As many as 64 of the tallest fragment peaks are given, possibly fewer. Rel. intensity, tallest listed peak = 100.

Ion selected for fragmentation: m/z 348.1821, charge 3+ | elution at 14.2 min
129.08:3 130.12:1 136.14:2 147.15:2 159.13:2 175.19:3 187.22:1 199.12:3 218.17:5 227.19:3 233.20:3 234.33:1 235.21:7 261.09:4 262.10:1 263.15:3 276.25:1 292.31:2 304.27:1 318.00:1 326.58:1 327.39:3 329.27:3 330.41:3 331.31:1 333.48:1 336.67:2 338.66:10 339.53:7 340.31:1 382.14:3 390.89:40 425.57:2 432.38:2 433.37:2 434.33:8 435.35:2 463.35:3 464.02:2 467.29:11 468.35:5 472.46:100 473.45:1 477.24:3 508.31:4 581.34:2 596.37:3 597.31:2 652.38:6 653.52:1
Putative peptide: VYKFDNTR
Assignment confidence: fairly high
Other possibilities: none found
Modified residues: none
Molecular formula: C47H71N13O14
Share of listed intensity explained: 57%
Bond coverage: 4 of 7
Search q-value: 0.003
Peak identities: y1 (175.19), y5 (652.38), y6++ (390.89), y7++ (472.46), b2 (263.15), a2 (235.21), y5 M+1 (653.52)

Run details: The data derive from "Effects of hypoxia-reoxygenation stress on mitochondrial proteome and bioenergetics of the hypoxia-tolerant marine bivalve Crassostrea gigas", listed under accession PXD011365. Taxon: Magallana gigas. The sample: material: gill mitochondria. Protease used: trypsin. Fragmentation | CID. MS2 resolution: low (0.5 m/z tolerance).